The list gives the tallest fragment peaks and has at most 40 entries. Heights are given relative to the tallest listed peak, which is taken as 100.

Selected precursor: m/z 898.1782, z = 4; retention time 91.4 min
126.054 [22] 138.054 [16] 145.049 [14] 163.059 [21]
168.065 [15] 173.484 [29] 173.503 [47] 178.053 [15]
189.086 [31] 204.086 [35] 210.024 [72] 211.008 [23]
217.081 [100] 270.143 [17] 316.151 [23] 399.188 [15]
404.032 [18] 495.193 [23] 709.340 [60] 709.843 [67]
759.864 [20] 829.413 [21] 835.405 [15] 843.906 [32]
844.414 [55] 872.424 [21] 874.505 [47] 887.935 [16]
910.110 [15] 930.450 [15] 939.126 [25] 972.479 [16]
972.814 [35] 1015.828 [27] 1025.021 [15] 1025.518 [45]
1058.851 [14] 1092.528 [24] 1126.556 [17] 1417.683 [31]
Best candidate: SEVTEETSLEINRQEASPATPTSTTSHMLASER [low]
Ions assigned: {"189.086": "a2", "217.081": "b2", "270.143": "int PAT", "316.151": "b3", "399.188": "b4-18", "709.340": "y13^2", "709.843": "y13^2 M+1", "759.864": "y14^2", "835.405": "y16-17^2", "843.906": "y16^2", "844.414": "y16^2 M+1", "930.450": "y8", "972.479": "y27^3", "972.814": "y27^3 M+1", "1126.556": "b21-18^2", "1417.683": "y13"}

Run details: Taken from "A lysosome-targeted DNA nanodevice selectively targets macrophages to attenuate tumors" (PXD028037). The sample was obtained from Mus musculus. Enzyme: trypsin. The measurements used Orbitrap Fusion Lumos as the mass spectrometer and HCD for fragmentation.